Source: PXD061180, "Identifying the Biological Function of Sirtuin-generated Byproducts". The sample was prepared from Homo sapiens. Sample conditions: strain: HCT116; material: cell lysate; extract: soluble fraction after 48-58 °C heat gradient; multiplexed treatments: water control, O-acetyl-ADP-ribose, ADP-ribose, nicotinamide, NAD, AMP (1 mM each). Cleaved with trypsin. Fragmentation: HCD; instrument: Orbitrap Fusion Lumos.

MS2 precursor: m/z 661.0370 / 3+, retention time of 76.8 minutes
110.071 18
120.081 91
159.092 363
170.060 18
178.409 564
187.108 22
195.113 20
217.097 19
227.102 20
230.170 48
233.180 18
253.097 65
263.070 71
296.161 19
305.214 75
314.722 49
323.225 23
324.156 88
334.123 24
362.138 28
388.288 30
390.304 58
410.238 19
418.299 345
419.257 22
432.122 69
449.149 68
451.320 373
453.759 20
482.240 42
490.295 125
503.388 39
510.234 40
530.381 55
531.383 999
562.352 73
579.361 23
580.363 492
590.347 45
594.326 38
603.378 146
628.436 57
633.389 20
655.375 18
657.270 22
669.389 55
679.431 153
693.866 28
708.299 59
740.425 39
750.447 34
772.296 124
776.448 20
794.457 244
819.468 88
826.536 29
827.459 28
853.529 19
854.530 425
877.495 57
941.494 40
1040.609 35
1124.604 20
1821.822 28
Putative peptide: (tmtpro)-LLPPEWM(ox)DVEK(tmtpro) (0.99)
Monoisotopic mass: 1980.0887 Da | Bond coverage: 9 of 10 | Source protein: DNA replication complex GINS protein PSF2 (GINS2, Q9Y248) | Observed mass: 1980.089 Da | Order not fixed by the main ion series: P4-E5
Labelled peaks: [(159.092, "W immonium"), (195.113, "PP internal"), (227.102, "PE internal"), (263.070, "M(ox)D internal"), (305.214, "cleaved tag"), (324.156, "PPE internal"), (334.123, "WM(ox) internal"), (362.138, "M(ox)DV internal"), (390.304, "a1"), (418.299, "b1"), (449.149, "WM(ox)D internal"), (451.320, "y1"), (503.388, "a2"), (510.234, "PPEW internal"), (531.383, "b2"), (562.352, "y2-H2O"), (580.363, "y2"), (628.436, "b3"), (657.270, "PPEWM(ox) internal"), (679.431, "y3"), (772.296, "PPEWM(ox)D internal"), (776.448, "y4-H2O"), (794.457, "y4"), (826.536, "a5"), (854.530, "b5"), (877.495, "y5-CH4SO"), (941.494, "y5"), (1040.609, "b6")]